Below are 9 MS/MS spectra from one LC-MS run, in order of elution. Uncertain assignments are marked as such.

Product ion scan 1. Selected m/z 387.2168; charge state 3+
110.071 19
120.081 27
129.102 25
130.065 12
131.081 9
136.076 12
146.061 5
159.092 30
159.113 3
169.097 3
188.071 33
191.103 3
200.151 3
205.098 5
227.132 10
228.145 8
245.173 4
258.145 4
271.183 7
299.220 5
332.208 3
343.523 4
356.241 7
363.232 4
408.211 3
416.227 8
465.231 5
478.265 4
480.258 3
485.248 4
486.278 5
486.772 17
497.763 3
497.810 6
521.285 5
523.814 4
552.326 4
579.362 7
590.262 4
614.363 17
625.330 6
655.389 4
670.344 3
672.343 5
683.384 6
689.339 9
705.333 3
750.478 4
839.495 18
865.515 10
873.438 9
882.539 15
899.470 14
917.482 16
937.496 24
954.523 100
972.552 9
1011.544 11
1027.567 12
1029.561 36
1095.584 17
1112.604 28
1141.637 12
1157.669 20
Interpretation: RAVKDQRTW
Confidence: strong, 90%
Formula: C50H82N18O14 | Calculated monoisotopic mass: 1158.6258 Da | Intensity explained: 8% | Bonds covered: 3 of 8
Annotated peaks: 159.092 imm(W), 200.151 a2, 205.098 y1, 228.145 b2, 299.220 a3, 408.211 y6-H2O++, 552.326 b5-H2O, 705.333 y5
Likely interfering peptide: RAKNVRNDW/3 at m/z 386.88, with 356.241 b3, 689.339 y5, 839.495 b7, 954.523 b8

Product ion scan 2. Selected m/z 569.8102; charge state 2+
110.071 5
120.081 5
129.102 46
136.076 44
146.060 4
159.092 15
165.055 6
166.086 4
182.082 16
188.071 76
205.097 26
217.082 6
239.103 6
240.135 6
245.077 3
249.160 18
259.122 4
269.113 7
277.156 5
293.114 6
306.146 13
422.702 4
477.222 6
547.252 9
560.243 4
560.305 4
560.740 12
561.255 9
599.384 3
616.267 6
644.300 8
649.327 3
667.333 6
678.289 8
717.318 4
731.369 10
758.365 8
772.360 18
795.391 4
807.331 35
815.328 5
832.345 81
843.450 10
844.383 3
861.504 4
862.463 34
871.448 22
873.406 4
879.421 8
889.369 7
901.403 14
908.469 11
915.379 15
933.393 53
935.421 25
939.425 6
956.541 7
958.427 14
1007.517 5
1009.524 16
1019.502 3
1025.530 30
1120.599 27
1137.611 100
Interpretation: LYTDRTEKL
Confidence: moderate, 70%
Close rivals: LPGLVVAGYSY, very weak, 10%; another sequence or form, very weak, 20%
More than one sequence is compatible with the scan.
Annotated peaks, taking the likeliest candidate: 136.076 imm(Y), 249.160 a2, 277.156 b2, 649.327 b5, 862.463 y7, 879.421 b7, 1007.517 b8, 1025.530 y8
Likely interfering peptide: KTLQKLDEY/2 at m/z 569.31, with 182.082 y1, 599.384 b5, 667.333 y5, 795.391 y6, 908.469 y7, 956.541 b8, 1009.524 y8

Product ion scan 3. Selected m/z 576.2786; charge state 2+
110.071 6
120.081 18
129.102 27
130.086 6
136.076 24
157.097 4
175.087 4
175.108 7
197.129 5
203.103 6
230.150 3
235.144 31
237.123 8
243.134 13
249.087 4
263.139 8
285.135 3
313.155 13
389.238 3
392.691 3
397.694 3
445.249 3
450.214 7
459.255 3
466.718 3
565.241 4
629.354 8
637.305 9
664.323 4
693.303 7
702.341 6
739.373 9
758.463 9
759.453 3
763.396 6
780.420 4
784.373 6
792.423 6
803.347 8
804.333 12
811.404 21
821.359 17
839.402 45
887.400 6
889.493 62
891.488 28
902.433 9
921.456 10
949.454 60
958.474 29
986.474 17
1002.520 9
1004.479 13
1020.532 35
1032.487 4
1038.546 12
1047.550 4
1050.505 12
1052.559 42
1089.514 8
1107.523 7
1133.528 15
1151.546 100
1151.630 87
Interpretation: TTKQQDHFF
Confidence: very strong, 99%
Formula: C52H74N14O16 | Calculated monoisotopic mass: 1150.5407 Da | Intensity explained: 42% | Bonds covered: 8 of 8
Annotated peaks: 110.071 imm(H), 120.081 imm(F), 175.108 a2, 203.103 b2, 313.155 y2, 450.214 y3, 459.255 b4, 466.718 y7-NH3++, 565.241 y4, 693.303 y5, 702.341 b6, 803.347 y6-H2O, 804.333 y6-NH3, 811.404 a7, 821.359 y6, 839.402 b7, 949.454 y7, 958.474 a8, 986.474 b8, 1032.487 y8-H2O, 1050.505 y8, 1151.546 precursor
Likely interfering peptide: VYMNRVKEI/2 at m/z 576.32, with 263.139 b2, 389.238 y3, 664.323 b5, 763.396 b6, 889.493 y7, 891.488 b7, 1020.532 b8, 1052.559 y8

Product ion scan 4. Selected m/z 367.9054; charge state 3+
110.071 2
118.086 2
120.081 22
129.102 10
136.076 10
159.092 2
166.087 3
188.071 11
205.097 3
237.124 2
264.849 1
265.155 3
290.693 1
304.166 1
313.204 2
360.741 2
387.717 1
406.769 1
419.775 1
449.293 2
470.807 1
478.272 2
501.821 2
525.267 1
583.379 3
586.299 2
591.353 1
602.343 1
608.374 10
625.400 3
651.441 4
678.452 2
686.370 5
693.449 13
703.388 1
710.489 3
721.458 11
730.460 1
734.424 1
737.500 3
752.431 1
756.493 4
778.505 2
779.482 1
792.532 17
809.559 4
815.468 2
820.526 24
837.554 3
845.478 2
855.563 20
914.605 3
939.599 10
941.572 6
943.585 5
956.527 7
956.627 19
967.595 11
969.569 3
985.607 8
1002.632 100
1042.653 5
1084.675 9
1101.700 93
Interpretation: RRVGRIVFV
Confidence: very strong, 99%
Formula: C50H88N18O10 | Calculated monoisotopic mass: 1100.6931 Da | Intensity explained: 36% | Bonds covered: 3 of 8
Annotated peaks: 118.086 y1, 120.081 imm(F), 265.155 y2, 360.741 b6-H2O++, 608.374 b5-NH3, 625.400 b5, 721.458 b6-NH3, 809.559 a7, 820.526 b7-NH3, 837.554 b7, 967.595 b8-NH3, 1101.700 precursor

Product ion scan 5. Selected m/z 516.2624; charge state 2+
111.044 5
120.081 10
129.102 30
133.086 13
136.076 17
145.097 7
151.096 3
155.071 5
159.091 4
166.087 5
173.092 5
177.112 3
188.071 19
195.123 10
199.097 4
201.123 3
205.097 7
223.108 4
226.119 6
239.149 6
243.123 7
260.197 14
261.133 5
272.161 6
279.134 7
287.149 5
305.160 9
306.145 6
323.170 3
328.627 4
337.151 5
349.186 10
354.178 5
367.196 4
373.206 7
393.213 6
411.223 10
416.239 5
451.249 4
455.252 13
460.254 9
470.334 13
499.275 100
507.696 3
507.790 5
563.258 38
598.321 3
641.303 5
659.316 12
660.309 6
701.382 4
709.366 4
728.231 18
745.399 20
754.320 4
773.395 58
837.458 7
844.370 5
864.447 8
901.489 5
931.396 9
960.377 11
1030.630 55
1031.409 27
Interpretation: TAVTPQQTW
Confidence: strong, 90%
Formula: C46H70N12O15 | Calculated monoisotopic mass: 1030.5084 Da | Intensity explained: 8% | Bonds covered: 6 of 8
Annotated peaks: 145.097 a2, 159.091 imm(W), 173.092 b2, 205.097 y1, 272.161 b3, 306.145 y2, 373.206 b4, 598.321 b6, 641.303 y5-H2O, 659.316 y5

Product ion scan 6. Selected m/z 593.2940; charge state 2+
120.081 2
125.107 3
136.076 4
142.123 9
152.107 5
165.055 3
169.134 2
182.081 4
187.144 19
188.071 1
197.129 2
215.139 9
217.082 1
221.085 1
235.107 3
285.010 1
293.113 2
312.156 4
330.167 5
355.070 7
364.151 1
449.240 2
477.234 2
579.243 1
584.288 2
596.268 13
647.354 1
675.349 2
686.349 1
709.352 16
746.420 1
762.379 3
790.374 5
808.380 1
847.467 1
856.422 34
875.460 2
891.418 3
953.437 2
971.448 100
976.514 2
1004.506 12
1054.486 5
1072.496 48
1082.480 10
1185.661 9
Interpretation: LTDFIREEY
Confidence: very strong, 99%
Formula: C54H80N12O18 | Calculated monoisotopic mass: 1184.5714 Da | Intensity explained: 81% | Bonds covered: 8 of 8
Annotated peaks: 120.081 imm(F), 136.076 imm(Y), 182.081 y1, 187.144 a2, 197.129 b2-H2O, 215.139 b2, 217.082 int TD, 293.113 y2-H2O, 312.156 b3-H2O, 330.167 b3, 364.151 int TDF, 449.240 a4, 477.234 b4, 579.243 y4-NH3, 584.288 precursor-H2O++, 596.268 y4, 709.352 y5, 746.420 b6, 847.467 a7, 856.422 y6, 875.460 b7, 953.437 y7-H2O, 971.448 y7, 976.514 a8, 1004.506 b8, 1054.486 y8-H2O, 1072.496 y8

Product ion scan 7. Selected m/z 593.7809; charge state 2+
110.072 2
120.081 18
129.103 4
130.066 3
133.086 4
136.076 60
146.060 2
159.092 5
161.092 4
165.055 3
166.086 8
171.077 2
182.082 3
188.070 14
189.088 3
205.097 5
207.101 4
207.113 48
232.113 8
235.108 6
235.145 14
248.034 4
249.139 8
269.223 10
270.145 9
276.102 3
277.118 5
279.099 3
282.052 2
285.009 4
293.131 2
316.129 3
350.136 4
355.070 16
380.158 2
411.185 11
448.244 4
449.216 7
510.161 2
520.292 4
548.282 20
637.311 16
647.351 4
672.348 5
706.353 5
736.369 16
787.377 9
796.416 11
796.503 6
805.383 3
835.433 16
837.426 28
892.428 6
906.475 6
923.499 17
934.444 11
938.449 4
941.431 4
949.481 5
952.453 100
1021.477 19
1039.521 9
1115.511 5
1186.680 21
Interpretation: AYDTVRWEF
Confidence: very strong, 99%
Formula: C56H75N13O16 | Calculated monoisotopic mass: 1185.5455 Da | Intensity explained: 55% | Bonds covered: 8 of 8
Annotated peaks: 120.081 imm(F), 136.076 imm(Y), 159.092 imm(W), 166.086 y1, 207.113 a2, 235.108 b2, 277.118 y2-H2O, 279.099 int YD, 316.129 int WE, 350.136 b3, 637.311 y4, 706.353 b6, 736.369 y5, 837.426 y6, 892.428 b7, 934.444 y7-H2O, 952.453 y7, 1021.477 b8, 1115.511 y8

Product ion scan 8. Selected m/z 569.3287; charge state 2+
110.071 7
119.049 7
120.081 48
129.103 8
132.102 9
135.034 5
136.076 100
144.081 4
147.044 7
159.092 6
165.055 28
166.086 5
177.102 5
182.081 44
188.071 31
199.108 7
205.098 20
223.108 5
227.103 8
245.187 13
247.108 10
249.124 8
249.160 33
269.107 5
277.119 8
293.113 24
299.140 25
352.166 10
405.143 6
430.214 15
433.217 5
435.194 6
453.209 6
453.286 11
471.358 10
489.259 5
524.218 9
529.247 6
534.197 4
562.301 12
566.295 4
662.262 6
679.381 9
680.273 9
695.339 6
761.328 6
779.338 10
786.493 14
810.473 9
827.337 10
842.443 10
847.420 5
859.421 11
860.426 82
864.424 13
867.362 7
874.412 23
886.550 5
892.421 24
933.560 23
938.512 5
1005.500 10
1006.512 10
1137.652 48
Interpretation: KALKMTIFW
Confidence: strong, 90%
Formula: C56H88N12O11S | Calculated monoisotopic mass: 1136.6416 Da | Intensity explained: 19% | Bonds covered: 4 of 8
Annotated peaks: 120.081 imm(F), 159.092 imm(W), 205.098 y1, 352.166 y2, 566.295 y4, 786.493 b7, 933.560 b8, 938.512 y7, 1137.652 precursor

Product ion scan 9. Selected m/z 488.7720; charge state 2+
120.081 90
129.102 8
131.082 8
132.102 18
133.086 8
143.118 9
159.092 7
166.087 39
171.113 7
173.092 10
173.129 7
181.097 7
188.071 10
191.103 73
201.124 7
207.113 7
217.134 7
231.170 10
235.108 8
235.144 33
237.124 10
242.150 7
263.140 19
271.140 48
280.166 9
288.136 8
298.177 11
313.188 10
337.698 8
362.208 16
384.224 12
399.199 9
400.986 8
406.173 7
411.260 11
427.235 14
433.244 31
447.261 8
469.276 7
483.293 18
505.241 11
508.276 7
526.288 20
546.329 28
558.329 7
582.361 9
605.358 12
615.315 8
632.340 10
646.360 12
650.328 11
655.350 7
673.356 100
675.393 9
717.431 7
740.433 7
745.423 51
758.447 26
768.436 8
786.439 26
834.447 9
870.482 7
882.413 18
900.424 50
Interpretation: FPTVLDITA
Confidence: strong, 90%
Formula: C46H73N9O14 | Calculated monoisotopic mass: 975.5277 Da | Intensity explained: 38% | Bonds covered: 3 of 8
Annotated peaks: 120.081 imm(F), 173.092 y2-H2O, 191.103 y2, 217.134 a2, 280.166 int PTV-H2O, 298.177 int PTV, 411.260 int PTVL, 427.235 b4-H2O, 526.288 int PTVLD, 558.329 b5, 655.350 b6-H2O, 673.356 b6, 758.447 a7, 768.436 b7-H2O, 786.439 b7

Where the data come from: Sample organism: Homo sapiens. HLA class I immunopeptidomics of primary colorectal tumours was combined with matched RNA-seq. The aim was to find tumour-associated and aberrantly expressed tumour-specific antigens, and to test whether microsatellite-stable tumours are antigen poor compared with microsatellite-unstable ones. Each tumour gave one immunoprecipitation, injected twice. Conditions of this sample: material: primary tumor tissue (colon); clinical group: colorectal adenocarcinoma; extract: HLA class I peptides (W6/32 immunoprecipitation). Enzyme field: none; sample not digested. The mass spectrometer was Orbitrap Ascend.